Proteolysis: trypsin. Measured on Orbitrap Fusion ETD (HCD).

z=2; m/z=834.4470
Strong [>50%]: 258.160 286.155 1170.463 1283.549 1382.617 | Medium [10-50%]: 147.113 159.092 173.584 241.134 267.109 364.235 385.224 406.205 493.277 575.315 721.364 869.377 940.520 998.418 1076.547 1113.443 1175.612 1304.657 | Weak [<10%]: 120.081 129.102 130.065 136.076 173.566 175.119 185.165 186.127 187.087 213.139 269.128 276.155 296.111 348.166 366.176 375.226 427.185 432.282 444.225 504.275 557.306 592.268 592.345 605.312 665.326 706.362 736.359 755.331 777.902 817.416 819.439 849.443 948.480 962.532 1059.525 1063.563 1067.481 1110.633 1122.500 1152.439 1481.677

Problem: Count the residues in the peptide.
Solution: Its length is 14 residues.

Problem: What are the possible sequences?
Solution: LLHEVQELTTEVEK, high

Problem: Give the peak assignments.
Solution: y12²⁺ 721.364; y10 1175.612; b3 364.235; y11 1304.657; y9 1076.547; b4 493.277; y1 147.113; y8 948.480; y7 819.439; y6 706.362; b7 849.443; y3 375.226; y2 276.155; y1-H2O 129.102; b5 592.345; b8 962.532; y5 605.312; internal HEV 366.176; internal HEV-H2O 348.166; y9-NH3 1059.525; b9 1063.563; y13²⁺ 777.902
Apparently also in the isolation window: WVVIGDENYGEGSSR, charge 2, m/z 834.39; its peaks: y1 175.119; b2 286.155; b3 385.224; y4 406.205; y6 592.268; y7 755.331; y8 869.377; y9 998.418; y10 1113.443; y11 1170.463; y12 1283.549; y13 1382.617; y14 1481.677